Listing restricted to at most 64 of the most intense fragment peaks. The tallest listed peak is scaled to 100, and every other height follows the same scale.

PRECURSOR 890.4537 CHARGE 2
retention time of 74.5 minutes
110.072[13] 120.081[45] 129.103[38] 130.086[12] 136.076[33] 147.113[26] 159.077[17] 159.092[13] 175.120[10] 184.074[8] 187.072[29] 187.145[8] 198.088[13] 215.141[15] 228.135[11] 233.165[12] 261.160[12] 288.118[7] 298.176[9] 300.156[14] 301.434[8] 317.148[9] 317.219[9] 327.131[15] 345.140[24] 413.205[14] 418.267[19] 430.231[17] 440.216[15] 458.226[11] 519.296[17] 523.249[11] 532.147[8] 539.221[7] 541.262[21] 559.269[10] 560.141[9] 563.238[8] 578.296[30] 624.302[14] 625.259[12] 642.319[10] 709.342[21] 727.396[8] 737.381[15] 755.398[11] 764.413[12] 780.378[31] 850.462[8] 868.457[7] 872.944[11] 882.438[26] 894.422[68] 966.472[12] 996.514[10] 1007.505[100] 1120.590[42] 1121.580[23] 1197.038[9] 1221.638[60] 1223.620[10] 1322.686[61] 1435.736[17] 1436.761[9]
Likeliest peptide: GTGELTTLLNAMC[Carbamidomethyl]TAVK
Probability: 99%
Modified residues: carbamidomethylation on C13
Formula: C74H130N20O26S2
Share of listed intensity explained: 63%
Bonds covered: 13 of 16
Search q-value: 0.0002
Protein's organism: Danio rerio
Residues the ladder does not order: G1-T2, G3-E4, A15-V16
Peak identities:
| m/z | ion |
|---|---|
| 129.103 | y1-H2O |
| 130.086 | y1-NH3 |
| 147.113 | y1 |
| 159.077 | b2 |
| 187.072 | internal GE |
| 187.145 | internal LT-CO |
| 198.088 | b3-H2O |
| 215.141 | internal LT |
| 228.135 | internal LN |
| 288.118 | internal TGE |
| 300.156 | internal GEL |
| 317.148 | a4 |
| 317.219 | y3 |
| 327.131 | b4-H2O |
| 345.140 | b4 |
| 418.267 | y4 |
| 430.231 | a5 |
| 440.216 | b5-H2O |
| 458.226 | b5 |
| 541.262 | b6-H2O |
| 559.269 | b6 |
| 578.296 | y5 |
| 709.342 | y6 |
| 755.398 | b8-H2O |
| 780.378 | y7 |
| 894.422 | y8 |
| 1007.505 | y9 |
| 1120.590 | y10 |
| 1221.638 | y11 |
| 1322.686 | y12 |

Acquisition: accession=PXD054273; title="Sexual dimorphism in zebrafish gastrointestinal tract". Material from Danio rerio was analysed. Proteins were digested with trypsin. The spectra come from Q Exactive HF, and fragmentation was by HCD.